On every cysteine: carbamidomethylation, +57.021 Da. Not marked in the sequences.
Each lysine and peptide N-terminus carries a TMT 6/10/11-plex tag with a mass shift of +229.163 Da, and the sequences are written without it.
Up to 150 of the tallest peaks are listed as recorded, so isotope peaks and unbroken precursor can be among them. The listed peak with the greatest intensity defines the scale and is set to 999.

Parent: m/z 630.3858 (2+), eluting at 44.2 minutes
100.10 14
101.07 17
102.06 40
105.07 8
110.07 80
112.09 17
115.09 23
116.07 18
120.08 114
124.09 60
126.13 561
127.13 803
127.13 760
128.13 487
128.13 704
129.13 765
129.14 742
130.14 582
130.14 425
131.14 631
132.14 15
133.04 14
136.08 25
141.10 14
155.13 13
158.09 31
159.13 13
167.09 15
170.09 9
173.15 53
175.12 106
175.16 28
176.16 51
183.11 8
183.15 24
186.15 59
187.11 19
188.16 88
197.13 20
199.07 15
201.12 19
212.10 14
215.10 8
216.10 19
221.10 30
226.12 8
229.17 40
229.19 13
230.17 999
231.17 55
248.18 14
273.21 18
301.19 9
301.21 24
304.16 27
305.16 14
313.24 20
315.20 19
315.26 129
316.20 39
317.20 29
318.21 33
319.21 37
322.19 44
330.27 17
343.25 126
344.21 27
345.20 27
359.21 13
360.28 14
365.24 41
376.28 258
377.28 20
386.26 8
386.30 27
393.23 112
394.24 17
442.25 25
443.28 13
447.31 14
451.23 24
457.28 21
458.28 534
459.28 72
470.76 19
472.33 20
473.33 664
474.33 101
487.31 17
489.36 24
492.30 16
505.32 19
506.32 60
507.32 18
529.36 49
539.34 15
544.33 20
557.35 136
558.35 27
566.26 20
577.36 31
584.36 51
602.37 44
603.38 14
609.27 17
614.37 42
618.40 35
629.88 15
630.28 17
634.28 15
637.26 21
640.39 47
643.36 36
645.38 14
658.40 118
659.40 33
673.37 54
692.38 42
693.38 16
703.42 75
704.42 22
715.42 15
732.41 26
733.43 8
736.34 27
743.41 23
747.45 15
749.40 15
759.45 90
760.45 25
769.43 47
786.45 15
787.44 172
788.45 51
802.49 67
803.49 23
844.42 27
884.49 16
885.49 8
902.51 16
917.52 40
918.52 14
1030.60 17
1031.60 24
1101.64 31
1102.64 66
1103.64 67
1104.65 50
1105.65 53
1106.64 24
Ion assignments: 376.28 -> y1, 473.33 -> y2, 602.37 -> y3, 703.42 -> y4, 802.49 -> y5, 917.52 -> y6, 343.25 -> b1, 458.28 -> b2, 557.35 -> b3, 658.40 -> b4, 787.44 -> b5, 884.49 -> b6, 584.36 -> y3-H2O, 393.23 -> y5-NH3++, 539.34 -> b3-H2O, 640.39 -> b4-H2O, 769.43 -> b5-H2O, 315.26 -> a1, 529.36 -> a3, 759.45 -> a5, 183.11 -> VT-H2O internal, 187.11 -> DV-CO internal, 201.12 -> VT internal, 215.10 -> DV internal, 102.06 -> Imm-E, 230.17 -> tag ion, 126.13 -> reporter, 127.13 -> reporter, 127.13 -> reporter, 128.13 -> reporter, 128.13 -> reporter, 129.13 -> reporter, 129.14 -> reporter, 130.14 -> reporter, 130.14 -> reporter, 131.14 -> reporter, 132.14 -> reporter 13C, 231.17 -> tag ion 13C, 377.28 -> y1 13C, 459.28 -> b2 13C, 474.33 -> y2 13C, 558.35 -> b3 13C, 603.38 -> y3 13C, 659.40 -> b4 13C, 704.42 -> y4 13C, 760.45 -> a5 13C, 788.45 -> b5 13C, 803.49 -> y5 13C, 885.49 -> b6 13C, 918.52 -> y6 13C
Sequences that fit:
1. LDVTEPK 0.99
PTMs: only the fixed ones; Chemical formula: C51[13C]8H100N10[15N]2O17; Monoisotopic mass: 1258.7538 Da; Error: +2.5 ppm; Explained intensity: 80%; Neutral mass: 1258.757 Da; Stretches of unproven order: none

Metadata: The biological material was derived from Mus musculus. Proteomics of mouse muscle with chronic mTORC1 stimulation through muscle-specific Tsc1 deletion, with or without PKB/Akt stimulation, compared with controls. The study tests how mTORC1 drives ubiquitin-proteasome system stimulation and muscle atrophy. Gastrocnemius or tibialis anterior lysed in SDC, trypsin digested, TMT 10-plex labeled, high-pH fractionated into 12 fractions; nanoLC (EASY-nLC 1000, C18, 90 min gradient) on Q Exactive HF, HCD. Sample conditions: material: skeletal muscle. The digesting enzyme was trypsin. Analysis was carried out on Q Exactive HF.